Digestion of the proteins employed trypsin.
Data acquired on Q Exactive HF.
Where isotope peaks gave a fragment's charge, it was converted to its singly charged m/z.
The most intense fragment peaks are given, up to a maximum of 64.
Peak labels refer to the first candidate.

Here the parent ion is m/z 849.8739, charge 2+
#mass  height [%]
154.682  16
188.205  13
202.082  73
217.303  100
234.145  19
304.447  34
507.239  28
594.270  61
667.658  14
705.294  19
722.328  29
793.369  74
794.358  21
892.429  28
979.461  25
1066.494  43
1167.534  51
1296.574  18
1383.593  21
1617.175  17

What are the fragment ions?
b2 = 202.082; y2 = 234.145; y5 = 507.239; y6 = 594.270; y7-NH3 = 705.294; y7 = 722.328; y8 = 793.369; y9 = 892.429; y10 = 979.461; y11 = 1066.494; y12 = 1167.534; y13 = 1296.574

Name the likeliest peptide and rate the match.
SNNSETSSVAQSGSESK
Estimated confidence: 99%
Other possibilities: -